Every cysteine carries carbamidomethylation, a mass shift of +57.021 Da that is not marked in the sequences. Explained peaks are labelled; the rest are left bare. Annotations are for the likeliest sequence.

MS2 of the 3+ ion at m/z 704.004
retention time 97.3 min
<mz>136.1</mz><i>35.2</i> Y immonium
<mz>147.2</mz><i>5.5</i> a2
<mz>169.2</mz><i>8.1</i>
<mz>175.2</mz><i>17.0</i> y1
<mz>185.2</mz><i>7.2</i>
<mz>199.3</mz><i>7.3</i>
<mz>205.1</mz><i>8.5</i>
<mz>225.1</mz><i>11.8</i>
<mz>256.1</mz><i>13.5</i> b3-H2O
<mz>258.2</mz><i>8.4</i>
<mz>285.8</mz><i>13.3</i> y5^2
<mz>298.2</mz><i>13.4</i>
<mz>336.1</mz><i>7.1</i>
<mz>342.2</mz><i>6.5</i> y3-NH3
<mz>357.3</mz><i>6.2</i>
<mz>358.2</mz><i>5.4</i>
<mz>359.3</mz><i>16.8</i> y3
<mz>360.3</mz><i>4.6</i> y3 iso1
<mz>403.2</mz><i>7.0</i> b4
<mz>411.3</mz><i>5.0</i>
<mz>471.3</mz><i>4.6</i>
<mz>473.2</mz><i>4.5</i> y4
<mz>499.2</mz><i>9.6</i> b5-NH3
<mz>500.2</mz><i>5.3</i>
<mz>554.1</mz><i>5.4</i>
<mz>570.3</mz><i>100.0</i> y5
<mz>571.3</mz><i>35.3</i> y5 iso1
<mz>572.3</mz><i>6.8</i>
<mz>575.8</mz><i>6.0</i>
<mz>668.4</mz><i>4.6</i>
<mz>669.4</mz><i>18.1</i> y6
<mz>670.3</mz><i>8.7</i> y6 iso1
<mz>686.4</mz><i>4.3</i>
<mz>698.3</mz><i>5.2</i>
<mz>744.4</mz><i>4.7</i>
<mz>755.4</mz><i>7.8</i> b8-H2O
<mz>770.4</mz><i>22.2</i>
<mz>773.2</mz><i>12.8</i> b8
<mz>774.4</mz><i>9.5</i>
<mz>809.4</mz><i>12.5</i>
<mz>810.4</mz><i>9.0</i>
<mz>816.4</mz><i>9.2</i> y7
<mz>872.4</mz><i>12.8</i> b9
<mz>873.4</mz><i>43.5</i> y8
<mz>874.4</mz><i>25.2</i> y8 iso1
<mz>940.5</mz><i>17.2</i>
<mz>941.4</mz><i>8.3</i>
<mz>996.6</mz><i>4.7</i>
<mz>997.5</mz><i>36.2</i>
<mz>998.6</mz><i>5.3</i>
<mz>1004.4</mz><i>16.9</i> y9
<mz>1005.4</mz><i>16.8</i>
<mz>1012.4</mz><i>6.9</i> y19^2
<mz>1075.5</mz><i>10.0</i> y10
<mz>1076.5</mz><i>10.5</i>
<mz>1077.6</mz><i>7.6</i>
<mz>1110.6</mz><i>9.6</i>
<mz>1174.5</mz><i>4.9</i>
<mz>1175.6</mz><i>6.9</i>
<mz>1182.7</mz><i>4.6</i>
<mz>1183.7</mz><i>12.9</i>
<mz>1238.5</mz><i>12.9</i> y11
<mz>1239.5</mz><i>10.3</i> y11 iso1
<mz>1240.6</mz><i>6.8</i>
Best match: SSVEIDAAVYAMGM[+15.9949]VPNPSR
Match probability: 0.99
Could also be: nothing close
Mods: oxidation on M14
Formula: C89H144N24O31S2
Intensity explained: 58%
Cleavages seen: 13 of 19
Organism: Danio rerio
Order not shown by the fragments: S2-E4, I5-A8, P18-S19

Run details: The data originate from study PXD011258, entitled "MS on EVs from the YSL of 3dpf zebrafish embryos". The sample analysed here came from Danio rerio. Sample conditions: material: extracellular vesicles. Proteins were proteolysed with trypsin. Acquired on LTQ Orbitrap with HCD. The fragment scans are low resolution (about ±0.5 m/z).